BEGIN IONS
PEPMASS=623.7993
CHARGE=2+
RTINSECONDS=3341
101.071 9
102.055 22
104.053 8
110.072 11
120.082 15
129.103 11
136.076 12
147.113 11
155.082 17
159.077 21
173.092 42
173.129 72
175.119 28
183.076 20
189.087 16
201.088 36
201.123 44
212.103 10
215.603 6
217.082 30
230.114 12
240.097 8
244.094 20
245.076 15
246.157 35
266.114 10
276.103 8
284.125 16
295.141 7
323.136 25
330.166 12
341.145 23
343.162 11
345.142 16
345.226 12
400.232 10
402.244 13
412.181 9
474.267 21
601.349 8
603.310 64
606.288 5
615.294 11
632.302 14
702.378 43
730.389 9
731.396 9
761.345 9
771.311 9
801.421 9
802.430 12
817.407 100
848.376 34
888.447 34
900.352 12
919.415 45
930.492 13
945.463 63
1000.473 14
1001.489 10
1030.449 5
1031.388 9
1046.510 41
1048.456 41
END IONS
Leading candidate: EATGADVEEVAR - 99%
Mods: none | Precursor error: +0.3 ppm | Intensity explained: 53% | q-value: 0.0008 | Source protein: UDP-glucose 6-dehydrogenase (UGDH, Q5F3T9) | Position in protein: 242-253 | Taxon: Gallus gallus | Observed mass: 1245.584 Da | Specificity: one end was not made by the enzyme
Assigned peaks:
102.055  a1
159.077  TG internal
173.092  a2
175.119  y1
183.076  b2-H2O
201.088  b2
212.103  ATG-H2O internal
230.114  ATG internal
244.094  GAD internal
246.157  y2
284.125  b3-H2O
341.145  b4-H2O
343.162  GADV internal
345.142  TGAD internal
345.226  y3
412.181  b5-H2O
474.267  y4
603.310  y5
615.294  prec-NH3++
702.378  y6
817.407  y7
888.447  y8
945.463  y9
1046.510  y10

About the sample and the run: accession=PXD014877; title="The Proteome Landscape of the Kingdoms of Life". Recorded for this sample: organism: Gallus gallus; fraction: high-pH fraction 7. The peptides result from digestion with trypsin. Instrument and fragmentation method: Q Exactive, HCD.